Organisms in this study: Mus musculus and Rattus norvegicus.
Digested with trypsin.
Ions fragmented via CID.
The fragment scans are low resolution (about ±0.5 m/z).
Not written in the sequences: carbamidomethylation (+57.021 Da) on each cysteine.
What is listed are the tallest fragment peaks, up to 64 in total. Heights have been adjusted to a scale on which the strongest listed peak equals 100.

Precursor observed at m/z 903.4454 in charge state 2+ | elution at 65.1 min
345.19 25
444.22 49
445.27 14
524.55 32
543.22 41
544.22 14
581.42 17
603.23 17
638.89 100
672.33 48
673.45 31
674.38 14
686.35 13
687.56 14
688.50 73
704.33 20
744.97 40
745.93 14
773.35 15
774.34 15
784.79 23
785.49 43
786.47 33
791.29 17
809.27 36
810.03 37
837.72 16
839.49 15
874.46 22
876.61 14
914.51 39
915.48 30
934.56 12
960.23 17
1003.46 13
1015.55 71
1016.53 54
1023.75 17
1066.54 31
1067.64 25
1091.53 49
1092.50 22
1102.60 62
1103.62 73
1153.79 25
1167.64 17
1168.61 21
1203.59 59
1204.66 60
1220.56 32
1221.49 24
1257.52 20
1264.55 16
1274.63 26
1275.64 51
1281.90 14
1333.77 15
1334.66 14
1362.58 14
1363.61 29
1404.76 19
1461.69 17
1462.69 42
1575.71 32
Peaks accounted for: 345.19 = y3 +LGR | 444.22 = y4 +V | 543.22 = y5 +V | 672.33 = y6 +E | 785.49 = y7 +L | 914.51 = y8 +E | 1015.55 = y9 +T | 1102.60 = y10 +S | 1203.59 = y11 +T | 1274.63 = y12 +A | 603.23 = b6 | 704.33 = b7 +T | 791.29 = b8 +S | 1362.58 = b13 | 1461.69 = b14 +V | 686.35 = b7-H2O | 773.35 = b8-H2O | 1003.46 = b10-H2O | 445.27 = y4 13C | 544.22 = y5 13C | 1016.53 = y9 13C
Candidate: AMEAEATSTELEVVLGR (confidence 0.99)
Modifications: none; Explained intensity: 35%; Residues the ladder does not order: A1-E5, L15-R17